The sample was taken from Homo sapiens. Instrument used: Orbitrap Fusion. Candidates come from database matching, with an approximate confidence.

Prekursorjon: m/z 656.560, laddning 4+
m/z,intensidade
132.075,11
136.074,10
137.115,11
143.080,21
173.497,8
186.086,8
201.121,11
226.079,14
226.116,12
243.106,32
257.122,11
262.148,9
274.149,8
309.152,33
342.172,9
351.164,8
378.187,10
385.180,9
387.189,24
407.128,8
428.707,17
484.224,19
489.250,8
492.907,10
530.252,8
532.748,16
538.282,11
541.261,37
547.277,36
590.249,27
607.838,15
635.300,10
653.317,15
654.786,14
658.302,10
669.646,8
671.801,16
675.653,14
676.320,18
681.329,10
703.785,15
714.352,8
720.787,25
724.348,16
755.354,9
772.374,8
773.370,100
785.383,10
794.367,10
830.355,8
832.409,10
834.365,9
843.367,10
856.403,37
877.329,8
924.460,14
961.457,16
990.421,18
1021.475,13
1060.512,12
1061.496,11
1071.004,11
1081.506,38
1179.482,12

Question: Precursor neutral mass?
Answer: M = (m/z − 1.00728) × 4 = 2622.211 Da.

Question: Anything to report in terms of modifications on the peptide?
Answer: Yes. On the peptide: phosphorylation on T16 and a heavy SILAC label on R22.

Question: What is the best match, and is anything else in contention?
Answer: AANQVEETLHTHLPQT[Phospho]PETNFR[Label:13C(6)15N(4)]
Assignment confidence: very strong

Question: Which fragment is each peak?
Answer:
773.370 y6
1081.506 y9-H3PO4
541.261 y9-H3PO4++
856.403 y7-H3PO4
547.277 y4
243.106 int(NQ)
590.249 y9++
387.189 y6++
143.080 b2
676.320 y5
428.707 y7-H3PO4++
1021.475 y17-H3PO4++
1179.482 y9
226.116 int(PQ)
1071.004 y18-H3PO4++
257.122 b3
378.187 y6-H2O++
785.383 y13-H3PO4++
843.367 b8
658.302 y5-H2O
755.354 y6-H2O
385.180 b4
342.172 int(NQV)
834.365 y13++
274.149 y4++
407.128 int(PQT[Phospho])
530.252 y4-NH3
186.086 int(AN)
489.250 int(LHTH)
714.352 b13-NH3++

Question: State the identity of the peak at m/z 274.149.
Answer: The peak at m/z 274.149 is the ion y4++, which here means the last 4 residues (TNFR), charge 2+.

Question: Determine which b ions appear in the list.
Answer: b2, b3, b4 and b8.